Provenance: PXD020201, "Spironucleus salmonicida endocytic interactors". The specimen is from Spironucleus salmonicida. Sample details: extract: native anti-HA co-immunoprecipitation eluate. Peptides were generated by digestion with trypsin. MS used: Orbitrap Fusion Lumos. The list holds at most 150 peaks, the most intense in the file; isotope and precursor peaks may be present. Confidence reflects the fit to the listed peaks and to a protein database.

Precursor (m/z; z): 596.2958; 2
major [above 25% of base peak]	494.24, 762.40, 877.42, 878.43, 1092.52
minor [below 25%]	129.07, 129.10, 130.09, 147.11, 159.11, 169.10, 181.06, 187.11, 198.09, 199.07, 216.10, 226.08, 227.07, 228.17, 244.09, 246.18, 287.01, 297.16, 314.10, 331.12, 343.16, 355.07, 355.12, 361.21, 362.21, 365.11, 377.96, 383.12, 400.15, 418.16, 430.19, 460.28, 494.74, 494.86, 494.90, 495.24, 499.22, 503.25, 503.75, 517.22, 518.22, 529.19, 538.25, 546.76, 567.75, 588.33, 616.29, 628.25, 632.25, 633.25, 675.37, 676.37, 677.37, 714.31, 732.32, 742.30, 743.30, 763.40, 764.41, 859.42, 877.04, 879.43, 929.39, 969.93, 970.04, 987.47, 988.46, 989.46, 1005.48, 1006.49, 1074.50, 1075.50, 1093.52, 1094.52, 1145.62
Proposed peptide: VSQDSSQVDVK
Estimated probability: 0.99
Modified residues: none
Formula: C48H82N14O21
Calculated mass: 1190.5779 Da
Mass error: -0.7 ppm
Bond coverage: 10 of 10
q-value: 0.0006
From protein: Intraflagellar transport protein 81 (SS50377_16176, V6LJI5)
Protein's organism: Spironucleus salmonicida
Order taken from the database: none
What each peak is: 129.10 = y1-H2O+; 130.09 = y1-NH3+; 147.11 = y1+; 159.11 = a2+; 169.10 = b2-H2O+; 187.11 = b2+; 198.09 = int(SQ-H2O); 216.10 = int(SQ); 228.17 = y2-H2O+; 244.09 = int(QD); 246.18 = y2+; 297.16 = b3-H2O+; 331.12 = int(SQD); 343.16 = int(QVD); 361.21 = y3+; 362.21 = y3+ 13C; 418.16 = int(SQDS); 430.19 = b4+; 460.28 = y4+; 494.24 = y9-H2O++; 494.74 = y9-H2O++ 13C; 495.24 = y9-H2O++ 13C2; 499.22 = b5-H2O+; 503.25 = y9++; 503.75 = y9++ 13C; 517.22 = b5+; 518.22 = b5+ 13C; 538.25 = y10-NH3++; 546.76 = y10++; 588.33 = y5+; 675.37 = y6+; 676.37 = y6+ 13C; 677.37 = y6+ 13C2; 714.31 = b7-H2O+; 732.32 = b7+; 762.40 = y7+; 763.40 = y7+ 13C; 764.41 = y7+ 13C2; 859.42 = y8-H2O+; 877.42 = y8+; 878.43 = y8+ 13C; 879.43 = y8+ 13C2; 929.39 = b9-NH3+; 987.47 = y9-H2O+; 988.46 = y9-NH3+; 989.46 = y9-NH3+ 13C; 1005.48 = y9+; 1006.49 = y9+ 13C; 1074.50 = y10-H2O+; 1075.50 = y10-NH3+; 1092.52 = y10+; 1093.52 = y10+ 13C; 1094.52 = y10+ 13C2